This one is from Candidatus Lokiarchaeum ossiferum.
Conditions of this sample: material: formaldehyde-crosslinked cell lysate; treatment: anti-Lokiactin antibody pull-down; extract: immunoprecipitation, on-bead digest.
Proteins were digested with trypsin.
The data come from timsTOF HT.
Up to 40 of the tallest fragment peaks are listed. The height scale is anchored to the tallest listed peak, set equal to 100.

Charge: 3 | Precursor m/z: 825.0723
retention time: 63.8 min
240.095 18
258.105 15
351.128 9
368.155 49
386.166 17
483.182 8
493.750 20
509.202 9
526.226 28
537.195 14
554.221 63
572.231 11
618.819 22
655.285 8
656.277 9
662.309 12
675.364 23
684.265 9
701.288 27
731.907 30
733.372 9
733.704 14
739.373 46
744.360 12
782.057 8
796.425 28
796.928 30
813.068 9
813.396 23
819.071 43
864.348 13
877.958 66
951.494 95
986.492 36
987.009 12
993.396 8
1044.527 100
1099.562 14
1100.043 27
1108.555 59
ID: EQQN[Deamidated]AFYEILHLPNLTEEQR 99%
Calculated monoisotopic mass: 2472.1921 Da
Precursor error: +1.2 ppm
Explained intensity: 87%
Cleavages seen: 13 of 19
Protein's organism: Staphylococcus aureus
Peak annotations:
* 662.309 = y(5)
* 986.492 = y(8)
* 493.750 = y(8)++
* 1099.562 = y(9)
* 618.819 = y(10)++
* 675.364 = y(11)++
* 731.907 = y(12)++
* 796.425 = y(13)++
* 877.958 = y(14)++
* 951.494 = y(15)++
* 987.009 = y(16)++
* 1044.527 = y(17)++
* 1108.555 = y(18)++
* 739.373 = y(18)+++
* 782.057 = y(19)+++
* 258.105 = b(2)
* 386.166 = b(3)
* 572.231 = b(5)
* 744.360 = b(12)++
* 1100.043 = y(18)-NH3++
* 240.095 = b(2)-H2O
* 368.155 = b(3)-H2O
* 483.182 = b(4)-H2O
* 554.221 = b(5)-H2O
* 701.288 = b(6)-H2O
* 864.348 = b(7)-H2O
* 993.396 = b(8)-H2O
* 819.071 = p-H2O+++
* 796.928 = y(13)++ isotope